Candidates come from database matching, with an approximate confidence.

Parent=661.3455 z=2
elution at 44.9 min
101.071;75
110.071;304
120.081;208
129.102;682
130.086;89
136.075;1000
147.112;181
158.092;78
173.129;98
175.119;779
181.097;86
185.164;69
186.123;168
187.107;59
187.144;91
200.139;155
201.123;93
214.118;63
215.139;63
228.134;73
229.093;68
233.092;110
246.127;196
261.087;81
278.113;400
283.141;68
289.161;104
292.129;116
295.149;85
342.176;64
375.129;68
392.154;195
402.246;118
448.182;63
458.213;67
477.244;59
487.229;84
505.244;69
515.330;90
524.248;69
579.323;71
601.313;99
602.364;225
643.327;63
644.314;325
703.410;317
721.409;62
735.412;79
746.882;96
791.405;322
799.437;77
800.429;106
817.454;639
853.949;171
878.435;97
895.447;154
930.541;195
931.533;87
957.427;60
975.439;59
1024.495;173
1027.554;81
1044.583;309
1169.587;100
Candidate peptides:
* YNNLNTSIINR, 99%
Mods: none
Formula: C56H92N18O19
Monoisotopic mass: 1320.6786 Da
Backbone bonds with an ion: 9 of 10
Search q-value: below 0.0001
Residues the ladder does not order: Y1-N2
Labelled peaks: 136.08: Imm-Y, 158.09: y1-NH3, 173.13: int SI-CO, 175.12: y1, 200.14: int NL-CO, 201.12: int SI, 228.13: int NL, 229.09: int NN, 261.09: b2-NH3, 278.11: b2, 289.16: y2, 342.18: int NNL, 375.13: b3-NH3, 392.15: b3, 402.25: y3, 477.24: a4, 487.23: b4-H2O, 505.24: b4, 515.33: y4, 602.36: y5, 703.41: y6, 799.44: y7-H2O, 800.43: y7-NH3, 817.45: y7, 930.54: y8, 1027.55: y9-NH3, 1044.58: y9

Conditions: The sample is from Nasonia vitripennis. The proteins were cleaved with trypsin. Spectra from Q Exactive HF.